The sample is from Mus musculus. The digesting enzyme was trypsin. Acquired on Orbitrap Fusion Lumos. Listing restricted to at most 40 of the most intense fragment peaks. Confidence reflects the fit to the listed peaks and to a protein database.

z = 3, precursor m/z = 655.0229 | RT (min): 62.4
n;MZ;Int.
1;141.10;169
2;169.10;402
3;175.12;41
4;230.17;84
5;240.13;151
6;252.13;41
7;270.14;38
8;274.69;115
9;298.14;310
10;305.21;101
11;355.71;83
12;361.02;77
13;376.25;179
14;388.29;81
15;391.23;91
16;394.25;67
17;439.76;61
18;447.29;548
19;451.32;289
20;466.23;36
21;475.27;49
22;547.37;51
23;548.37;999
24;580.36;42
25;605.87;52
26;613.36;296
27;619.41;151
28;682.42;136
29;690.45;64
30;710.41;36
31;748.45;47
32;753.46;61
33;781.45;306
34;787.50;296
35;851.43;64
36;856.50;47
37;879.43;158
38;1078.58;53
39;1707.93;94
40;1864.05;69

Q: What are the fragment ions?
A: {"451.32": "y1", "548.37": "y2", "274.69": "y2++", "619.41": "y3", "690.45": "y4", "787.50": "y5", "394.25": "y5++", "376.25": "b1", "447.29": "b2", "879.43": "b6", "613.36": "b4-H3PO4", "710.41": "b5-H3PO4", "781.45": "b6-H3PO4", "1078.58": "b9-H3PO4", "851.43": "a6", "141.10": "AP-CO internal", "169.10": "AP internal", "240.13": "APA internal", "298.14": "PAE internal", "466.23": "PAPAE internal", "305.21": "tag ion"}

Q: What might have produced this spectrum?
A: (tmtpro)-AAPS(ph)PAPAEPAAPK(tmtpro)
Certainty: firm

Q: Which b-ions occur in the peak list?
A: b1, b2 and b6.

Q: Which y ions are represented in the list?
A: y1, y2, y3, y4 and y5.